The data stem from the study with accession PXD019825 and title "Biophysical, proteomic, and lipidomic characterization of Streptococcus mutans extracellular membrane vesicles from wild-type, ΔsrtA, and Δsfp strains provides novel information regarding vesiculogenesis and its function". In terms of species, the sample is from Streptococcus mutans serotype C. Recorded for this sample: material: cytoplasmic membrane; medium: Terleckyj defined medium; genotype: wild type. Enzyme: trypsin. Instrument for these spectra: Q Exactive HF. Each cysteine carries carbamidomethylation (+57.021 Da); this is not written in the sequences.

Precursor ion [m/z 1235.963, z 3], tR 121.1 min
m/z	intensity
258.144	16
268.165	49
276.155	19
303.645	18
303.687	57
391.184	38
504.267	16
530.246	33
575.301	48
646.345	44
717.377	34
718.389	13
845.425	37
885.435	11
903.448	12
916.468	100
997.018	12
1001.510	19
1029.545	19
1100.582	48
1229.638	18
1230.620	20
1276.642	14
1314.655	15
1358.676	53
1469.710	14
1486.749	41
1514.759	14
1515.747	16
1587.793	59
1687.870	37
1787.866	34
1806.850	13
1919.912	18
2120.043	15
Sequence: ATLEDIKEREETVGSFITVTQEEALAQAAAIDEK
Assignment confidence: 99%
Modifications: none; Elemental formula: C159H261N41O60; Calculated mass: 3704.8632 Da; Intensity explained: 79%; Bonds covered: 18 of 33; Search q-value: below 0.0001; Species: Streptococcus mutans; Order not shown by the fragments: A1-D5, I6-E11, T12-V13, G14-F16, I17-V19, E33-K34
Interpreted peaks:
258.144	16	y2-H2O
268.165	49	b3-H2O
276.155	19	y2
303.645	18	none
303.687	57	none
391.184	38	y3
504.267	16	y4
530.246	33	b5
575.301	48	y5
646.345	44	y6
717.377	34	y7
718.389	13	none
845.425	37	y8
885.435	11	y17-H2O^2
903.448	12	b16^2
916.468	100	y9
997.018	12	none
1001.510	19	b18-H2O^2
1029.545	19	y10
1100.582	48	y11
1229.638	18	y12
1230.620	20	b22-NH3^2
1276.642	14	none
1314.655	15	b11
1358.676	53	y13
1469.710	14	y14-NH3
1486.749	41	y14
1514.759	14	b13
1515.747	16	none
1587.793	59	y15
1687.870	37	none
1787.866	34	b16-H2O
1806.850	13	none
1919.912	18	none
2120.043	15	none